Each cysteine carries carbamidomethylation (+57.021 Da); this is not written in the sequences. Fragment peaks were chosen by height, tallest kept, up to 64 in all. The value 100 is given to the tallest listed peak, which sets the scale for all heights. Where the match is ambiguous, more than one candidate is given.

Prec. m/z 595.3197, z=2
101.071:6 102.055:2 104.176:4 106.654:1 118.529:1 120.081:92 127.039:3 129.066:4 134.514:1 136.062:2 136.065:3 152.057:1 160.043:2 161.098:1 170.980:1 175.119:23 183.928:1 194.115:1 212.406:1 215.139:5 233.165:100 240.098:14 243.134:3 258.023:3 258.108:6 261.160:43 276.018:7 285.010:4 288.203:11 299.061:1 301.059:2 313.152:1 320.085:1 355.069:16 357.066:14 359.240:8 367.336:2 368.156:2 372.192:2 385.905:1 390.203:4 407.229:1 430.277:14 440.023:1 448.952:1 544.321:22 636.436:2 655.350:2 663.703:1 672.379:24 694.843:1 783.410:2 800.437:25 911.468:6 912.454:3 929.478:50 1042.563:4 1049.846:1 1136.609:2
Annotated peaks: 175.12 -> y1 +R, 288.20 -> y2 +L, 359.24 -> y3 +A, 430.28 -> y4 +A, 544.32 -> y5 +N, 672.38 -> y6 +Q, 800.44 -> y7 +Q, 929.48 -> y8 +E, 1042.56 -> y9 +L, 261.16 -> b2 +FL, 390.20 -> b3 +E, 655.35 -> y6-NH3, 783.41 -> y7-NH3, 911.47 -> y8-H2O, 912.45 -> y8-NH3, 372.19 -> b3-H2O, 233.17 -> a2, 215.14 -> int(LE-CO), 240.10 -> int(EQ-H2O), 243.13 -> int(LE), 258.11 -> int(EQ), 101.07 -> immonium Q, 102.06 -> immonium E, 120.08 -> immonium F
Rank 1: FLEQQNAALR
Confidence in the match: very high
Mods: none
Error: -0.2 ppm
Share of listed intensity explained: 83%
Backbone bonds with an ion: 9 of 9
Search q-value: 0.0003
Protein match: Peripherin (Prph, P15331)
Position in protein: 121-130
Taxon: Mus musculus

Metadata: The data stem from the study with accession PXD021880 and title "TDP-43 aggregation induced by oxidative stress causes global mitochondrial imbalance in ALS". The biological source of the sample is Mus musculus. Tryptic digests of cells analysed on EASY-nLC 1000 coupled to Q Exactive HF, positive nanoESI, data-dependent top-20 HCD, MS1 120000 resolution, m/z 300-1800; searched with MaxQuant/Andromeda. Proteolysis: trypsin. Acquired on Q Exactive HF. Where isotope peaks gave a fragment's charge, it was converted to its singly charged m/z.